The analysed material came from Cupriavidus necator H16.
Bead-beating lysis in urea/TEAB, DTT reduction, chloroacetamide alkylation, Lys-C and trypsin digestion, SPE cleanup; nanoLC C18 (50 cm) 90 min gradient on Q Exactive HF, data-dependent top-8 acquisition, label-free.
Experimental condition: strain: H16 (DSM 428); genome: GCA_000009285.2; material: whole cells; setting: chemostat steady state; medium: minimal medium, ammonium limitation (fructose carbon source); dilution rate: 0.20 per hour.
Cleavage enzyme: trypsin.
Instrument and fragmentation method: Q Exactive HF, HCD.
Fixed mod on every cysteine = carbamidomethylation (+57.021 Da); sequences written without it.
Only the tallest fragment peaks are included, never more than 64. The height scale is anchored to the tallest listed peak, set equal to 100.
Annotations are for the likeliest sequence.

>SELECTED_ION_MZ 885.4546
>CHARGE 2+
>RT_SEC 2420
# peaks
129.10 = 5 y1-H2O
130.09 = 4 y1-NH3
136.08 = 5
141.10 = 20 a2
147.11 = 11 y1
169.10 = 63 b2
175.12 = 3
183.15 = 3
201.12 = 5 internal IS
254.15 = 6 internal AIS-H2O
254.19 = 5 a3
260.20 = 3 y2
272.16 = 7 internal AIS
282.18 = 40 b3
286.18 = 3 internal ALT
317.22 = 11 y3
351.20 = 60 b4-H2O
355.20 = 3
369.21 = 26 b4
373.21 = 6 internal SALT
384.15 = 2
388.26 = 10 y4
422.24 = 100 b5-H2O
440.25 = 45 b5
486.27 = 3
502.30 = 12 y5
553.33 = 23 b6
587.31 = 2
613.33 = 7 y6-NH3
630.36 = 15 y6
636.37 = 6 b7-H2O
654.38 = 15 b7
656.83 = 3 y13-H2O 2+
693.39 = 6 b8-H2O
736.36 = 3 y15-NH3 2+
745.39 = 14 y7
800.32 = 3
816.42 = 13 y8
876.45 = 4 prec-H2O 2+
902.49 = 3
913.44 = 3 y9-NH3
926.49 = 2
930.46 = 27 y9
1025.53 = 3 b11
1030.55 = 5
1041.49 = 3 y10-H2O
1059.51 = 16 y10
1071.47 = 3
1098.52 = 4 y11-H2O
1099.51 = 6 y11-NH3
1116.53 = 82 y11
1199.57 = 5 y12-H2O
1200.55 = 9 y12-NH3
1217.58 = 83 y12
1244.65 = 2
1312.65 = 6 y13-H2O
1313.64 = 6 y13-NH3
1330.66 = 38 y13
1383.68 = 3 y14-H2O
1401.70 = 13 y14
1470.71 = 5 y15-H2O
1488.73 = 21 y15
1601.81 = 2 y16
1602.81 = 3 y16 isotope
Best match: (+26)-AAISALTGENADQNAGIK (prob. 90%)
Modified residues: an acetaldehyde adduct on the N-terminus
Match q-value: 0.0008
Protein match: Chaperonin GroEL (groEL, Q0KDR7)
Residues: 424-441
Protein's organism: Cupriavidus necator
Order not fixed by the main ion series: A1-A2